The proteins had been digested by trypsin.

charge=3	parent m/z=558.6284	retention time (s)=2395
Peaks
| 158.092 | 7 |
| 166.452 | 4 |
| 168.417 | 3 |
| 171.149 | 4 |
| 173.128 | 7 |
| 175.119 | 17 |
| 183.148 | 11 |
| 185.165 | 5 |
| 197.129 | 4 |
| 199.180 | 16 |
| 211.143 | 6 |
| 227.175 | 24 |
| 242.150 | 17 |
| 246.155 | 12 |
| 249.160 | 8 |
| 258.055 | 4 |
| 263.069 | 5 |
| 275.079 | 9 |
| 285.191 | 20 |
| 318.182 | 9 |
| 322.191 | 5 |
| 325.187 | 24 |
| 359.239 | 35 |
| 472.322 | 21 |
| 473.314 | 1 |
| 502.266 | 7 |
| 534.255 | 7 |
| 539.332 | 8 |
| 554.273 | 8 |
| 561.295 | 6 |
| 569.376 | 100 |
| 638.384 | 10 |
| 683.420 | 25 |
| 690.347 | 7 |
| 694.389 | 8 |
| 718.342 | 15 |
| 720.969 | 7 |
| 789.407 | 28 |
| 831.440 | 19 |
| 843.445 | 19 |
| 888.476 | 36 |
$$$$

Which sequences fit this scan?
MKELESLC(cam)NPIIAR (0.99)

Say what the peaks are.
- 569.376: y5
- 359.239: y3
- 683.420: y6
- 325.187: int. NPI
- 227.175: int. II
- 472.322: y4
- 285.191: y5++
- 843.445: y7
- 175.119: y1
- 199.180: int. II-CO
- 718.342: b6
- 246.155: y2
- 183.148: int. PI-CO
- 275.079: int. C(cam)N
- 690.347: a6
- 502.266: b4
- 158.092: y1-NH3
- 211.143: int. PI

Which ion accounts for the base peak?
That peak, m/z 569.376, is y5: the last 5 residues (PIIAR), charge 1+.

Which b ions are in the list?
b4 and b6.

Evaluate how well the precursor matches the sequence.
The m/z calculates to 558.6286, so the error is -0.4 ppm.

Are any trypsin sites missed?
1, located after K2.